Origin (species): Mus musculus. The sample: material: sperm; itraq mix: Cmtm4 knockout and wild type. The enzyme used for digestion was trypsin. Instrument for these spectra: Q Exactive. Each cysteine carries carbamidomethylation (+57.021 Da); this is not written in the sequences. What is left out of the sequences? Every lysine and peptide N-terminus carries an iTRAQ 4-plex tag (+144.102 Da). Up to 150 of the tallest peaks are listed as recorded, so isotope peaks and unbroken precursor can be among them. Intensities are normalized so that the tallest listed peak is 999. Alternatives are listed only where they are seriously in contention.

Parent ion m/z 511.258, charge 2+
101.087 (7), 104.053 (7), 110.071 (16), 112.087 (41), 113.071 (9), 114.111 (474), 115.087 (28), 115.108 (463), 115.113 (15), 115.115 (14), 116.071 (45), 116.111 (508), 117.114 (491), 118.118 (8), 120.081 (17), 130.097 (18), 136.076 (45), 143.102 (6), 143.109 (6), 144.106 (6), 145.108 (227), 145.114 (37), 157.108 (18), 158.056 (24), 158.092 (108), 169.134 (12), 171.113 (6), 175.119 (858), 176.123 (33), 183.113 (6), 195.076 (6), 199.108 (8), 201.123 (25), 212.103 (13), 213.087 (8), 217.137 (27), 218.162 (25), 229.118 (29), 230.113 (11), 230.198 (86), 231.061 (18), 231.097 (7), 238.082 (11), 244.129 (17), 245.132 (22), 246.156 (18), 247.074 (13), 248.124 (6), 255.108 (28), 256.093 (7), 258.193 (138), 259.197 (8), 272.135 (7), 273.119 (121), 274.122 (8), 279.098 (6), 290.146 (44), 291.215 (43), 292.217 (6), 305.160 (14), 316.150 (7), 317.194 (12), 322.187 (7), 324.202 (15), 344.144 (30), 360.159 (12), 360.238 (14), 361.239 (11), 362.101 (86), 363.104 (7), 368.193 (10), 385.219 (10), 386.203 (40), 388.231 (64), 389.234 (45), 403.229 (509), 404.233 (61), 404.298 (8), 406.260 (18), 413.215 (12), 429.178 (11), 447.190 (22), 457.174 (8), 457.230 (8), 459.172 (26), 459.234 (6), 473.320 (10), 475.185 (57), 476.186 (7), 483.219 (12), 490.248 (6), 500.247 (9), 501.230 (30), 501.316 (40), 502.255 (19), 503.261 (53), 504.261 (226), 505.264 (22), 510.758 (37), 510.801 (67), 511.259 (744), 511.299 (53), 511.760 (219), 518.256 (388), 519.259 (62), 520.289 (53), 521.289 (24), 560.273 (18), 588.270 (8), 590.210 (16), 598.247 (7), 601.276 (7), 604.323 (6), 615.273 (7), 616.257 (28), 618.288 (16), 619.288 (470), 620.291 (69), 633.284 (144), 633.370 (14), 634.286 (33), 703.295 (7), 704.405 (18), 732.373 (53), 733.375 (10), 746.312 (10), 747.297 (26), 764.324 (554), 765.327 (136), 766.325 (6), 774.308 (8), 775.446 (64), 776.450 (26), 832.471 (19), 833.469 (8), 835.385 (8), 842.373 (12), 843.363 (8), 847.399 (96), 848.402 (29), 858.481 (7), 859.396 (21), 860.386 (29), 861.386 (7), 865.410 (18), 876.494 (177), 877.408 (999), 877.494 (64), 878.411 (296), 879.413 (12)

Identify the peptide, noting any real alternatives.
* LMDDLDR - 99%

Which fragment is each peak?
175.119 -> y1 +R | 290.146 -> y2 +D | 403.229 -> y3 +L | 518.256 -> y4 +D | 633.284 -> y5 +D | 764.324 -> y6 +M | 258.193 -> b1 +L | 504.261 -> b3 +MD | 619.288 -> b4 +D | 732.373 -> b5 +L | 847.399 -> b6 +D | 157.108 -> y1-H2O | 158.092 -> y1-NH3 | 272.135 -> y2-H2O | 273.119 -> y2-NH3 | 385.219 -> y3-H2O | 386.203 -> y3-NH3 | 500.247 -> y4-H2O | 501.230 -> y4-NH3 | 615.273 -> y5-H2O | 616.257 -> y5-NH3 | 746.312 -> y6-H2O | 747.297 -> y6-NH3 | 601.276 -> b4-H2O | 230.198 -> a1 | 502.255 -> precursor-H2O++ | 511.259 -> precursor++ | 201.123 -> int(DL-CO) | 229.118 -> int(DL) | 231.061 -> int(DD) | 247.074 -> int(MD) | 344.144 -> int(DDL) | 362.101 -> int(MDD) | 459.172 -> int(DDLD) | 475.185 -> int(MDDL) | 104.053 -> immonium M | 112.087 -> immonium R-NH3 | 145.108 -> intact tag | 114.111 -> reporter | 115.108 -> reporter | 115.113 -> reporter | 115.115 -> reporter | 116.111 -> reporter | 117.114 -> reporter | 118.118 -> reporter M+1 | 176.123 -> y1 M+1 | 259.197 -> b1 M+1 | 274.122 -> y2-NH3 M+1 | 363.104 -> int(MDD) M+1 | 404.233 -> y3 M+1 | 476.186 -> int(MDDL) M+1 | 505.264 -> b3 M+1 | 511.760 -> precursor++ M+1 | 519.259 -> y4 M+1 | 620.291 -> b4 M+1 | 634.286 -> y5 M+1 | 733.375 -> b5 M+1 | 765.327 -> y6 M+1 | 766.325 -> y6 M+2 | 848.402 -> b6 M+1

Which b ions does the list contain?
b1, b3, b4, b5 and b6.

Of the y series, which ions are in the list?
y1, y2, y3, y4, y5 and y6.

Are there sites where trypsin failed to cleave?
No site was missed.